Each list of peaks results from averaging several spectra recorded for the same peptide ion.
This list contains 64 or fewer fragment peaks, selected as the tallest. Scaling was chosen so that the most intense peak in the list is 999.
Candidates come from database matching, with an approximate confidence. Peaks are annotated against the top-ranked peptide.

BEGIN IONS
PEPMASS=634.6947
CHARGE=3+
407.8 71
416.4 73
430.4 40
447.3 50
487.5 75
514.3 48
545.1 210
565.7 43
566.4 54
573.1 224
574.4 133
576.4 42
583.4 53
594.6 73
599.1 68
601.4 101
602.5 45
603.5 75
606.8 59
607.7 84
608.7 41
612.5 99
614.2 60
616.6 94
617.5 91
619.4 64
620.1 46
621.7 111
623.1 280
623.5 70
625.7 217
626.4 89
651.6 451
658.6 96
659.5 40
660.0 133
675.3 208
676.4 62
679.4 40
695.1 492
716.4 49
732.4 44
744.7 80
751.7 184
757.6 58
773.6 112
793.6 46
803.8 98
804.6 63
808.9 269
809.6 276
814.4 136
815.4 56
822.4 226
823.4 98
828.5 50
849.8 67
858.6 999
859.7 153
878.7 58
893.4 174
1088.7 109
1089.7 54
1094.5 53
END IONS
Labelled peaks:
| m/z | ion |
|---|---|
| 430.4 | y_4 |
| 757.6 | y_7 |
| 828.5 | y_8 |
| 1088.7 | y_10 |
| 545.1 | y_10++ |
| 651.6 | y_12++ |
| 695.1 | y_13++ |
| 751.7 | y_14++ |
| 808.9 | y_15++ |
| 858.6 | y_16++ |
| 514.3 | b_5 |
| 601.4 | b_6 |
| 814.4 | b_8 |
| 679.4 | b_13++ |
| 793.6 | b_15++ |
| 822.4 | b_16++ |
| 878.7 | b_17++ |
| 583.4 | b_6-H2O |
| 623.1 | y_11++ or b_12++ |
| 658.6 | y_6 or b_7 |
| 602.5 | b_6 M+1 |
| 815.4 | b_8 M+1 |
| 1089.7 | y_10 M+1 |
Best match: SVVDLSGRPYAVIDLGLK [almost certain, 99%]
Formula: C86H144N22O26
Theoretical neutral mass: 1901.0622 Da
Explained intensity: 52%
From protein: Imidazoleglycerol-phosphate dehydratase (his5, P40374)
Order not shown by the fragments: S1-V2, G7-R8, P9-Y10, V12-I13

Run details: Organism of origin: Schizosaccharomyces pombe. The data were collected using CID fragmentation. MS2 resolution: low (0.5 m/z tolerance).